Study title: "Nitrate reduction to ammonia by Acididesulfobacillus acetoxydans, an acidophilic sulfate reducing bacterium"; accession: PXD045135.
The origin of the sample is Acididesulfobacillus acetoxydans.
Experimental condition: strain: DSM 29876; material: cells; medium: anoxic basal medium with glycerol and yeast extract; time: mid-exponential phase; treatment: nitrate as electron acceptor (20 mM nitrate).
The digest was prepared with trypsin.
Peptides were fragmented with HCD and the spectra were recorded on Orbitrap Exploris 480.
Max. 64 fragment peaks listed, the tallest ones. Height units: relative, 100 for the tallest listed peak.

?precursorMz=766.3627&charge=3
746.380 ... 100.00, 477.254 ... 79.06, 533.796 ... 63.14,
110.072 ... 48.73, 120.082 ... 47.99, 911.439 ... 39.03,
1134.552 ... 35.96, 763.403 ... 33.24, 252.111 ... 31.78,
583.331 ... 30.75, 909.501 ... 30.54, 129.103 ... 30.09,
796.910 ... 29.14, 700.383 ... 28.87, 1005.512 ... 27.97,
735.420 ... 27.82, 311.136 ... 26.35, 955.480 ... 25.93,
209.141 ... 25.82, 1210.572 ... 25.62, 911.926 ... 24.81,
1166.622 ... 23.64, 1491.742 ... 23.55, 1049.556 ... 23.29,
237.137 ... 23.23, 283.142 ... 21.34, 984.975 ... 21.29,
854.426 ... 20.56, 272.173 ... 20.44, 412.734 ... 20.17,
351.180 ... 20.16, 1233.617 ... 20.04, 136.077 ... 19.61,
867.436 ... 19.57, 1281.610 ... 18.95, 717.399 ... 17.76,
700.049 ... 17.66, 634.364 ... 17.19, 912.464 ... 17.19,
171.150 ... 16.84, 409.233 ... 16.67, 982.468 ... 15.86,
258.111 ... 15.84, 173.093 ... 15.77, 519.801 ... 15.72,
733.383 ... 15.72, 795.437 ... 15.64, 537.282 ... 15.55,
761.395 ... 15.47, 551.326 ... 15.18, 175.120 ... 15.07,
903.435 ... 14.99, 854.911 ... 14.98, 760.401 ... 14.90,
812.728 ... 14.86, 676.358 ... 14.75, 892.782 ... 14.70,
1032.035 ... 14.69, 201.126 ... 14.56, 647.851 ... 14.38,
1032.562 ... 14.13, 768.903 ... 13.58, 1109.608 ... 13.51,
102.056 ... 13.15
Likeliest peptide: EAGAFNDTPLADLDSKDYAQR
Estimated probability: 99%
Modified residues: none; Monoisotopic mass: 2296.0608 Da; Share of listed intensity explained: 31%; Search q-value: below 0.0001; Precursor neutral mass: 2296.066 Da; Order not shown by the fragments: E1-G3, P9-L10, D12-L13, S15-D17, Y18-Q20
What each peak is: a1 102.056, imm(F) 120.082, imm(Y) 136.077, a2 173.093, y1 175.120, b3 258.111, b4-18 311.136, y4 537.282, y13(2+) 746.380, y14(2+) 796.910, y15(2+) 854.426, y7 867.436, y16(2+) 911.439, y8 982.468, y17(2+) 984.975, y10 1210.572, y11 1281.610, y13 1491.742
Looks chimeric with: NHVLGITPISVGSLNSSLVHPR (3+, m/z 766.43): b2 252.111, y2 272.173, b3 351.180, y3 409.233, b7 735.420, y8 909.501, y10 1109.608